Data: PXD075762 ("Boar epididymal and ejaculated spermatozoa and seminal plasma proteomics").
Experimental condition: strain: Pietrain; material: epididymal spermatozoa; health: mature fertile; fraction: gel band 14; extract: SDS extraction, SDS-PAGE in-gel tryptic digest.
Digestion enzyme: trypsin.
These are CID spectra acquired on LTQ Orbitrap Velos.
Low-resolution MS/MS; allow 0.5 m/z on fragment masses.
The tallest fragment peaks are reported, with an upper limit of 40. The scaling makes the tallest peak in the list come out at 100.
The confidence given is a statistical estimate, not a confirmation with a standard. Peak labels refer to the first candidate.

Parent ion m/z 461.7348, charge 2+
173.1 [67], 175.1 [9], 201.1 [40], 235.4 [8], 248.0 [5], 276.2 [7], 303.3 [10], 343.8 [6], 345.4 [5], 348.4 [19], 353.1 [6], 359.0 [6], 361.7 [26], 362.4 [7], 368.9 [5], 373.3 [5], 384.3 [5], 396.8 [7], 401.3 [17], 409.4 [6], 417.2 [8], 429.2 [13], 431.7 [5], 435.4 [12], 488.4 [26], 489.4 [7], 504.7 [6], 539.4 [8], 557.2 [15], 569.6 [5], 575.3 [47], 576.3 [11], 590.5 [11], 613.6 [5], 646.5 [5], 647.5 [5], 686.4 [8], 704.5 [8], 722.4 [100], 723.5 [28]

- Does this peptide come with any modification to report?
  Nope.

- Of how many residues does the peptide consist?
  8 residues.

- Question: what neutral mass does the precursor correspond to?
  Multiplying (m/z − 1.00728) by 2 gives a neutral mass of 921.455 Da.

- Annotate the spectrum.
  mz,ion
175.1,y1
401.3,y3
488.4,y4
575.3,y5
722.4,y6
361.7,y6++
201.1,b2
348.4,b3
435.4,b4
384.3,y3-NH3
704.5,y6-H2O
417.2,b4-H2O
173.1,a2
489.4,y4 iso1
576.3,y5 iso1
723.5,y6 iso1

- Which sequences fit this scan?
  #1 SLFSSPER (prob. 98%)